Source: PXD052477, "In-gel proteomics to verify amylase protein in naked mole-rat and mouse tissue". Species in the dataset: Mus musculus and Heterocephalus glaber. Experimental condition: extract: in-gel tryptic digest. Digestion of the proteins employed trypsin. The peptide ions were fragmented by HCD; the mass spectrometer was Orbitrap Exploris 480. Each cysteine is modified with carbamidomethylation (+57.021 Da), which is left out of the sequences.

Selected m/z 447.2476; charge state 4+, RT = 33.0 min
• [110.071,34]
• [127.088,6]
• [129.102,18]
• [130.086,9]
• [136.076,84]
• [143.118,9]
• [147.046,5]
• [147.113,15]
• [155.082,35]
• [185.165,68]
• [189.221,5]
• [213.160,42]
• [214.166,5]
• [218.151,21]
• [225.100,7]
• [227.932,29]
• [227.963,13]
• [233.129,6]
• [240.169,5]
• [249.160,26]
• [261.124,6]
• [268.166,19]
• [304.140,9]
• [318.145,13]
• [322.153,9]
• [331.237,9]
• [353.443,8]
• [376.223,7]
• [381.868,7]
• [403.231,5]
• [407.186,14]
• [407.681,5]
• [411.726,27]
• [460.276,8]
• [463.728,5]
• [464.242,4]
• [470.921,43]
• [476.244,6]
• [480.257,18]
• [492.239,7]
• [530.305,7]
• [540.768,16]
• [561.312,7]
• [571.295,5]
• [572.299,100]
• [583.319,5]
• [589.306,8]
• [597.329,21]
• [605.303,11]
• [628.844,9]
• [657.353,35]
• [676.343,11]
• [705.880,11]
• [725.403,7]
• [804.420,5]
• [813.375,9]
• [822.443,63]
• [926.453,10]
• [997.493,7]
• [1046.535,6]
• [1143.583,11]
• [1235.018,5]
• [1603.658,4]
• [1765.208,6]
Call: VLYPGLPSHPQHELAK
Match confidence: very high
Other possibilities: none
Molecular formula: C83H128N22O22
Monoisotopic mass: 1784.9574 Da
Error: +2.2 ppm
Share of listed intensity explained: 79%
Bond coverage: 14 of 15
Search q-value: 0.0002
Observed mass: 1784.961 Da
Residues the ladder does not order: V1-L2
Peak identities:
• [110.071,34] [imm(H)]
• [127.088,6] [internal-PG-CO]
• [129.102,18] [y1-H2O]
• [130.086,9] [y1-NH3]
• [136.076,84] [imm(Y)]
• [143.118,9] [?]
• [147.046,5] [?]
• [147.113,15] [y1]
• [155.082,35] [internal-PG]
• [185.165,68] [a2]
• [189.221,5] [?]
• [213.160,42] [b2]
• [214.166,5] [b2 isotope]
• [218.151,21] [y2]
• [225.100,7] [internal-SH]
• [227.932,29] [?]
• [227.963,13] [?]
• [233.129,6] [internal-YP-CO]
• [240.169,5] [?]
• [249.160,26] [?]
• [261.124,6] [internal-YP]
• [268.166,19] [internal-PGL]
• [304.140,9] [internal-PSH-H2O]
• [318.145,13] [internal-YPG]
• [322.153,9] [internal-PSH]
• [331.237,9] [y3]
• [353.443,8] [y13++++]
• [376.223,7] [b3]
• [381.868,7] [y10+++]
• [403.231,5] [?]
• [407.186,14] [?]
• [407.681,5] [?]
• [411.726,27] [y7++]
• [460.276,8] [y4]
• [463.728,5] [?]
• [464.242,4] [?]
• [470.921,43] [y13+++]
• [476.244,6] [?]
• [480.257,18] [y8++]
• [492.239,7] [?]
• [530.305,7] [b5]
• [540.768,16] [?]
• [561.312,7] [?]
• [571.295,5] [?]
• [572.299,100] [y10++]
• [583.319,5] [?]
• [589.306,8] [internal-PGLPSH]
• [597.329,21] [y5]
• [605.303,11] [internal-PQHEL]
• [628.844,9] [y11++]
• [657.353,35] [y12++]
• [676.343,11] [internal-PQHELA]
• [705.880,11] [y13++]
• [725.403,7] [y6]
• [804.420,5] [?]
• [813.375,9] [?]
• [822.443,63] [y7]
• [926.453,10] [?]
• [997.493,7] [?]
• [1046.535,6] [y9]
• [1143.583,11] [y10]
• [1235.018,5] [?]
• [1603.658,4] [?]
• [1765.208,6] [?]